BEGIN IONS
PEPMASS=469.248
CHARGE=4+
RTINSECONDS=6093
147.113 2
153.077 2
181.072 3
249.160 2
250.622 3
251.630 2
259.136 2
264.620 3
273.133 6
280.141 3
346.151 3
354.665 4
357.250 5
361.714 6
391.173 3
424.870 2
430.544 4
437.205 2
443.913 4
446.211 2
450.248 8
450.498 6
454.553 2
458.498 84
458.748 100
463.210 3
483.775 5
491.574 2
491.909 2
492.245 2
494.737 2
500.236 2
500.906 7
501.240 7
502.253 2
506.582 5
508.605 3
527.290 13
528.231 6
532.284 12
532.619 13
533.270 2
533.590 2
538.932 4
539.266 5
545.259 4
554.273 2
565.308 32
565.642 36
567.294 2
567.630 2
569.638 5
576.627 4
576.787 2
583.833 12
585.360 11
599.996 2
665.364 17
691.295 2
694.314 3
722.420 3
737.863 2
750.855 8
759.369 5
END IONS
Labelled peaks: 147.113 [y1 +K] | 357.250 [y3 +PL] | 585.360 [y5 +DI] | 722.420 [y6 +H] | 361.714 [y6^2+] | 483.775 [y8^2+ +PF] | 527.290 [y9^2+ +S] | 583.833 [y10^2+ +I] | 665.364 [y11^2+ +Y] | 443.913 [y11^3+] | 508.605 [y13^3+ +GH] | 532.284 [y14^3+ +A] | 565.308 [y15^3+ +V] | 181.072 [b1 +(+43.01)-H] | 280.141 [b2 +V] | 545.259 [b5 +AGH] | 273.133 [b5^2+] | 354.665 [b6^2+ +Y] | 576.787 [b10^2+] | 430.544 [b11^3+ +H] | 759.369 [b13^2+ +DI] | 506.582 [b13^3+] | 538.932 [b14^3+ +P] | 576.627 [b15^3+ +L] | 153.077 [a1] | 532.619 [y14^3+ isotope] | 539.266 [b14^3+ isotope] | 565.642 [y15^3+ isotope]
Candidates:
#1 (+43.01)-HVAGHYISPFHDIPLK | very likely
Calculated monoisotopic mass: 1872.9635 Da | Bonds covered: 12 of 15 | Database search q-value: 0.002 | From protein: Inorganic pyrophosphatase 2, mitochondrial (Ppa2, Q91VM9) | Position in protein: 49-64 | Observed mass: 1872.963 Da

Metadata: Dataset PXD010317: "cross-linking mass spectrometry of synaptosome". The sample under study is from Mus musculus. Conditions of this sample: run type: fraction series; strain: C57BL/6; material: hippocampus; extract: synaptosome fraction; treatment: DSSO cross-linking; fraction: SCX fraction 19. Digestion of the proteins employed trypsin. MS2 spectra: CID, acquired on LTQ Orbitrap Elite.